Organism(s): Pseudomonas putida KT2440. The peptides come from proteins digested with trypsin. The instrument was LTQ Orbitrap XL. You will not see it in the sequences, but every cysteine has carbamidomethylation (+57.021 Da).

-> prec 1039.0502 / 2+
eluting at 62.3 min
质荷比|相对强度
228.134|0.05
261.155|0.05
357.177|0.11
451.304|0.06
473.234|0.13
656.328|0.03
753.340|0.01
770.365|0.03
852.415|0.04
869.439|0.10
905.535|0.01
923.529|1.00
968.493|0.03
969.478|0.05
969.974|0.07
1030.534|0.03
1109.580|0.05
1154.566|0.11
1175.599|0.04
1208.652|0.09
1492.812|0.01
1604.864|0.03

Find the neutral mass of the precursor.
2076.086 Da = 2 × (m/z − 1.00728).

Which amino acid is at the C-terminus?
K = lysine.

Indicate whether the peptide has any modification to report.
No, none.

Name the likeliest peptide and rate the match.
VQEVEANVVADPPKKPDNK, firm, 99%

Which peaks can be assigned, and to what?
  228.134 b2
  261.155 y2
  357.177 b3
  451.304 internal-PPKK
  473.234 y4
  656.328 b6
  753.340 b7-NH3
  770.365 b7
  852.415 b8-NH3
  869.439 b8
  923.529 y8
  968.493 b9
  1030.534 parent-NH3²⁺
  1109.580 y10
  1154.566 b11
  1208.652 y11
  1492.812 y14
  1604.864 b15

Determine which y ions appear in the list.
y2, y4, y8, y10, y11 and y14.